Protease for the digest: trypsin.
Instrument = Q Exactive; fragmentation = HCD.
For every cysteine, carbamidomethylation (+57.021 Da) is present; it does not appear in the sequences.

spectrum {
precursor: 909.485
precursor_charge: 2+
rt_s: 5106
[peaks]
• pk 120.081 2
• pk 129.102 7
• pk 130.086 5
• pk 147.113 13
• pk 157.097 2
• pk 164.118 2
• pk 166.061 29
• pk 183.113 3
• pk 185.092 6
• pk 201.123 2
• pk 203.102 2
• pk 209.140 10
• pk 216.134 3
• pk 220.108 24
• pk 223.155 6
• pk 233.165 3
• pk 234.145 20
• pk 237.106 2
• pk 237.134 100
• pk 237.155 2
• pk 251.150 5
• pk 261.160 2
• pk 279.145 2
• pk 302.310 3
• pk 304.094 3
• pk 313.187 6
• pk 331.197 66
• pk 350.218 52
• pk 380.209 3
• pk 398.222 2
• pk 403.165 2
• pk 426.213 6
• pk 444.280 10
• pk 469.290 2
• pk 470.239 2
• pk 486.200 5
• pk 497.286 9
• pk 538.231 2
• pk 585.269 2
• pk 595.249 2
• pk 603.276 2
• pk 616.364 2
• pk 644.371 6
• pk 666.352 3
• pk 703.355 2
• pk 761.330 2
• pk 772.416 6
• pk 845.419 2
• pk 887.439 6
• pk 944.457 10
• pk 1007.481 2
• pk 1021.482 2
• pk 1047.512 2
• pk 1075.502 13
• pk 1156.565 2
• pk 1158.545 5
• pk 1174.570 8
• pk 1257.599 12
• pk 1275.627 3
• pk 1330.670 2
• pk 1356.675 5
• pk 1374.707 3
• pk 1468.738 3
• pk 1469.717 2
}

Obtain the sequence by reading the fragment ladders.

The precursor ion at m/z 909.485 carries charge 2+, so its neutral mass is 1816.955 Da.

The y ions, taken from the C-terminus, build up from water plus a proton (19.018):
y1 147.113: +128.095 = K
y2 234.145: +87.032 = S
y3 331.197: +97.052 = P
y4 444.280: +113.083 = L/I
y? 1468.738: +1024.458 = a gap (residues unknown)
The gap from the last y ion to the whole peptide (MH+) is 349.22, which corresponds to a gap (residues unknown)

b ions read from the N-terminal end; the starting point is a proton (1.007):
b2 237.134: +236.127 = a gap that could be H + V
b3 350.218: +113.084 = L/I
b4 497.286: +147.068 = F
b6 772.416: +275.130 = a gap that could be F + Q, or K + M(+15.99)
b7 887.439: +115.023 = D
b8 944.457: +57.018 = G
b9 1075.502: +131.045 = M
b10 1174.570: +99.068 = V
b11 1275.627: +101.057 = T

Joining the ladders at b 1275.627 and y 444.280: 99.06 = V

Result: <gap 236.127>LF<gap 275.130>DGMVTVLPSK, incomplete where a mass is shown. L is written for L/I.

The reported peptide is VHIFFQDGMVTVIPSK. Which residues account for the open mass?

236.127 = VH (calculated 236.127)
275.130 = FQ (calculated 275.127)
Calculated mass 1816.955 Da; observed 1816.955 Da.

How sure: near certain
Fragment assignments: imm F at 120.081 | y1-H2O at 129.102 | y1-NH3 at 130.086 | y1 at 147.113 | internal-PS-CO at 157.097 | internal-VT-H2O at 183.113 | internal-PS at 185.092 | internal-VT at 201.123 | a2 at 209.140 | y2-H2O at 216.134 | internal-HI-CO at 223.155 | internal-IF-CO at 233.165 | y2 at 234.145 | b2 at 237.134 | internal-HI at 251.150 | internal-IF at 261.160 | internal-DGM at 304.094 | y3-H2O at 313.187 | y3 at 331.197 | b3 at 350.218 | internal-HIF at 398.222 | internal-DGMV at 403.165 | y4 at 444.280 | a4 at 469.290 | b4 at 497.286 | internal-FFQD at 538.231 | b6 at 772.416 | b7 at 887.439 | b8 at 944.457 | a9 at 1047.512 | b9 at 1075.502 | b10-H2O at 1156.565 | b10 at 1174.570 | b11-H2O at 1257.599 | b11 at 1275.627 | b12-H2O at 1356.675 | y13 at 1468.738